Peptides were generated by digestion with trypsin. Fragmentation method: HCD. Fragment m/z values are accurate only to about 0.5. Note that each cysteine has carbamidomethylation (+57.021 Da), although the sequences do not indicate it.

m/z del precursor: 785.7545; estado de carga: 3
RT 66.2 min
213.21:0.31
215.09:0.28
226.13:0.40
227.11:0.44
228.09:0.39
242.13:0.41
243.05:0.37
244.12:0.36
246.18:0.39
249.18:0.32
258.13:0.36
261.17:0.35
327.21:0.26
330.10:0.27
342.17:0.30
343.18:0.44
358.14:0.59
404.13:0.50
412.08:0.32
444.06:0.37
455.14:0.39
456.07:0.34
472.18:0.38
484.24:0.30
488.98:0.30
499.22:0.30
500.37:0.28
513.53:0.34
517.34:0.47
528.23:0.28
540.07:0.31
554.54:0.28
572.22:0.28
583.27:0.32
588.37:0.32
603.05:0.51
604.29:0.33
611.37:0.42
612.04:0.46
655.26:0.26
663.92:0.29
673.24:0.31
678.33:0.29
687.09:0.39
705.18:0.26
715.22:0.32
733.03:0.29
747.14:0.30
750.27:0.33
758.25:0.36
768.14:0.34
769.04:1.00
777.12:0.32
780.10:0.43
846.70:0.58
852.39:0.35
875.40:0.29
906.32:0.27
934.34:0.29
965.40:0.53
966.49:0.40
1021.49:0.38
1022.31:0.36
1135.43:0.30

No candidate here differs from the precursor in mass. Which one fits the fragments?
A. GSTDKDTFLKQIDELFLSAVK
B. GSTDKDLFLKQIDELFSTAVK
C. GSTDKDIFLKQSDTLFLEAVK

Candidate A, GSTDKDTFLKQIDELFLSAVK. The b and y ions that match come to 15 for A, 5 for B and 5 for C.

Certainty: 0.99
Assigned peaks: 246.18 -> y2, 404.13 -> y4, 517.34 -> y5, 1021.49 -> y9, 934.34 -> y16^2, 705.18 -> b7, 852.39 -> b8, 965.40 -> b9, 611.37 -> b11^2, 846.70 -> b15^2, 499.22 -> y5-H2O, 966.49 -> b9 isotope